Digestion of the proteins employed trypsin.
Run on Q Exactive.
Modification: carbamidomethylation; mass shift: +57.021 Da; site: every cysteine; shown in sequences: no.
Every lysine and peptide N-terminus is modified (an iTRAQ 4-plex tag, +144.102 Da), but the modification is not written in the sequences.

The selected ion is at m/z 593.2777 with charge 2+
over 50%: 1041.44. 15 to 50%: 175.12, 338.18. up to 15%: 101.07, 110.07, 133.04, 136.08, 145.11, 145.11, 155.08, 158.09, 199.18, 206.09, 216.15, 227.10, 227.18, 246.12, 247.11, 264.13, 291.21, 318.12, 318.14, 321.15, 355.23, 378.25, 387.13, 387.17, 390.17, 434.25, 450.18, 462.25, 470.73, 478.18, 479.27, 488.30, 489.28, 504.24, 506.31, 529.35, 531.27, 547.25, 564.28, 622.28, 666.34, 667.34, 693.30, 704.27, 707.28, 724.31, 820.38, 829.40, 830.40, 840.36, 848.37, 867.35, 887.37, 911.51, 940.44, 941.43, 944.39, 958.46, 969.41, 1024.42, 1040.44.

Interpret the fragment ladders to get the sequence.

The precursor ion at m/z 593.2777 carries charge 2+, so its neutral mass is 1184.541 Da.

With water plus a proton (19.018) as the starting point, the y ladder from the C-terminus reads:
y1 175.12: +156.10 = R
y2 338.18: +163.06 = Y
y4 564.28: +226.10 = maybe E + P; order not shown
y5 724.31: +160.03 = C(+57.02)
y6 887.37: +163.06 = Y
y7 944.39: +57.02 = G
Remaining mass between the last y ion and MH+: 241.16 = P with the terminal +144.10

b ladder, starting at 1.007 for a proton, read from the N-terminus:
b(n) 462.25: +461.24 = a stretch of undetermined residues
b(n) 622.28: +160.03 = C(+57.02)
b(n) 848.37: +226.09 = maybe E + P; order not shown
From the final b ion to the full peptide (MH+, water subtracted): 319.17 = maybe R + Y; order not shown

From these steps alone: PGYC[gap 226.09]YR.

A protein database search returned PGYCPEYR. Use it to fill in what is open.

226.09 = PE (calculated 226.095)
The peptide's calculated mass is 1184.541 Da.

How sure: near certain, 99%
Peak identities: [(338.18, "y2"), (175.12, "y1"), (622.28, "b4"), (848.37, "b6"), (547.25, "y4-NH3"), (136.08, "Imm-Y"), (145.11, "cleaved tag"), (478.18, "internal-GYCP"), (321.15, "y2-NH3"), (564.28, "y4"), (133.04, "Imm-C(cam)"), (944.39, "y7"), (158.09, "y1-NH3"), (434.25, "a3"), (462.25, "b3"), (820.38, "a6"), (387.13, "internal-CPE"), (724.31, "y5"), (390.17, "internal-PEY"), (707.28, "y5-NH3"), (887.37, "y6")]